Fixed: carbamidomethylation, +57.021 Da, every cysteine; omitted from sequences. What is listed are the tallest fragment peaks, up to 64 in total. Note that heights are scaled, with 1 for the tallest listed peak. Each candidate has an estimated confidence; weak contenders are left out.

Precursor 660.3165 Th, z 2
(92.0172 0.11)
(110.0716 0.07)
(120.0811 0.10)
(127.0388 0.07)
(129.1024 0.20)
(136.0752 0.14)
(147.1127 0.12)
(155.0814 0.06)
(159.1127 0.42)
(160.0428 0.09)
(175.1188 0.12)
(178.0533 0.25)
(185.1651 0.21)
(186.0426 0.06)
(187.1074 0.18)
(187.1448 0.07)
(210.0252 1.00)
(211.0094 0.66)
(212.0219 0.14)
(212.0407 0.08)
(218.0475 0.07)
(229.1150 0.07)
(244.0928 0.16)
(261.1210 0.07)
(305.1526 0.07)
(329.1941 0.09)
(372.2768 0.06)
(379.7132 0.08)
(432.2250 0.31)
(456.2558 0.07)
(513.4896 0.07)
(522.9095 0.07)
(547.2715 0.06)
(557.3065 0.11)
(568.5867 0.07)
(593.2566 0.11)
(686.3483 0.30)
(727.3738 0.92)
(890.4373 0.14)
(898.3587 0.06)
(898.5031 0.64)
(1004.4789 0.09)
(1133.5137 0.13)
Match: SVENYPSSPSPR [99%]
Precursor error: +2.3 ppm
Intensity explained: 29%
Cleavages seen: 6 of 11
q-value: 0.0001
Order not fixed by the main ion series: S1-V2, P6-S8, P9-P11
Peak annotations: 727.3738: y7, 159.1127: a2, 187.1074: b2, 136.0752: Y immonium, 890.4373: y8, 1133.5137: y10, 175.1188: y1, 593.2566: b5, 1004.4789: y9, 456.2558: y4

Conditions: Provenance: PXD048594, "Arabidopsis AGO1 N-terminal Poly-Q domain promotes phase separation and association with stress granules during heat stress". Taxonomy: Arabidopsis thaliana. GFP-AGO1 was immunoprecipitated from Arabidopsis seedlings after 1 h heat stress at 37°C and its interacting proteins were identified by mass spectrometry. Enrichment was measured against Col-0 and GFP-only control IPs. Sample details: material: seedlings, GFP immunoprecipitate. Proteins were cut into peptides with trypsin. The instrument used was Q Exactive Plus.